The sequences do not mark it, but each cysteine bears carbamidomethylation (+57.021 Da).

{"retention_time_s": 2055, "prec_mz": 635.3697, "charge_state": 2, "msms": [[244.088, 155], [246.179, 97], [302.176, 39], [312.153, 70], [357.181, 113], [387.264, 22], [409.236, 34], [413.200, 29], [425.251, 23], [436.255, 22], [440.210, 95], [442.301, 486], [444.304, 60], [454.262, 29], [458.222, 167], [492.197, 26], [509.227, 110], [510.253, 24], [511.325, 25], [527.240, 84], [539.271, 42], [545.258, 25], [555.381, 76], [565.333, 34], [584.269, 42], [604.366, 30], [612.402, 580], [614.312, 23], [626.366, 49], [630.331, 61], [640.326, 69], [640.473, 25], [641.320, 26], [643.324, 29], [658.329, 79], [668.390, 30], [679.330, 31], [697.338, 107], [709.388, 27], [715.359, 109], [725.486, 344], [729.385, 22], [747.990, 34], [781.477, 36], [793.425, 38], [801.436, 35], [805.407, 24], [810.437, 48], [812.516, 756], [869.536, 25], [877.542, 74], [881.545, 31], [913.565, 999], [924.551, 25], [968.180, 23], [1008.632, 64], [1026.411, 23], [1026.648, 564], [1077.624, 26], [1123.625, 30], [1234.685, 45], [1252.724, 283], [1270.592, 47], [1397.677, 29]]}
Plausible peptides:
1. DQLTSLGIPVVK (confidence 99%)
Chemical formula: C57H100N14O18 | Explained intensity: 73% | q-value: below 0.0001 | From protein: Glucose-methanol-choline oxidoreductase N-terminal domain-containing protein (PDIGIT_LOCUS13166, A0A9W4UQ24) | Residues the ladder does not order: D1-Q2, P9-V10
Fragment annotation: y2 (246.179), y4 (442.301), y5 (555.381), y6 (612.402), y7 (725.486), y8 (812.516), y9 (913.565), y10 (1026.648), b2 (244.088), b4 (458.222), b5 (545.258), b6 (658.329), b7 (715.359), b11 (1123.625), y10-H2O (1008.632), b4-H2O (440.210), b5-H2O (527.240), b6-H2O (640.326), b7-H2O (697.338), b8-H2O (810.437), precursor-H2O 2+ (626.366)

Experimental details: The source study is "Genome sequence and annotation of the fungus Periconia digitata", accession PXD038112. Organism(s): Periconia digitata. Mycelium ground in liquid nitrogen, sequential Tris/NaCl/urea/guanidine extraction, reduction, alkylation, trypsin digestion, C18 cleanup; nanoUHPLC timsTOF Pro PASEF DDA, Aurora C18 column, 57 min gradient. Sample conditions: strain: Y3 (CNCM I-4278); material: mycelium. The proteins were cleaved with trypsin. The peptides were measured on timsTOF Pro.